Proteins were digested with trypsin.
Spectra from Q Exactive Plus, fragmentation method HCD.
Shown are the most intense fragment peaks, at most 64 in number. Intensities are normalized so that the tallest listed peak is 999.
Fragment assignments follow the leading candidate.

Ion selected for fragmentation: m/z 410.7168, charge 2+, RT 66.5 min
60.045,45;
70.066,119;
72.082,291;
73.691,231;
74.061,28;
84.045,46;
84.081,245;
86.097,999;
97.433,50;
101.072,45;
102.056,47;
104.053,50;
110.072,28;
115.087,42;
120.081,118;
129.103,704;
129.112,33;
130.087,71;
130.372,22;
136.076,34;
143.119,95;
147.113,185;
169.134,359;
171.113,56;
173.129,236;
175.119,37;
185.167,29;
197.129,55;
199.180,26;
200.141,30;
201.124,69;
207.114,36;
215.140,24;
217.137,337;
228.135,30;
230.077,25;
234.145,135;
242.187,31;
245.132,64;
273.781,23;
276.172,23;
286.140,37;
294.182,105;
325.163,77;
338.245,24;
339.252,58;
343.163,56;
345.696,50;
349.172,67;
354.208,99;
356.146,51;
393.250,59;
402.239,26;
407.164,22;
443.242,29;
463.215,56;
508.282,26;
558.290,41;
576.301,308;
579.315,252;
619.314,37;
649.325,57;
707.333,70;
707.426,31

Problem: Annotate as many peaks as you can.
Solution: 147.113 [y1 +K]; 234.145 [y2 +S]; 349.172 [y3 +D]; 463.215 [y4 +N]; 576.301 [y5 +L]; 707.333 [y6 +M]; 245.132 [b2 +LM]; 129.103 [y1-18]; 130.087 [y1-17]; 558.290 [y5-18]; 217.137 [a2]; 343.163 [int LND]; 60.045 [imm S]; 84.081 [imm K-17]; 86.097 [imm L/I]; 104.053 [imm M]

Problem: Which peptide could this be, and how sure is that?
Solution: {"LMLNDSK": "95%", "MLLNDSK": "5%"}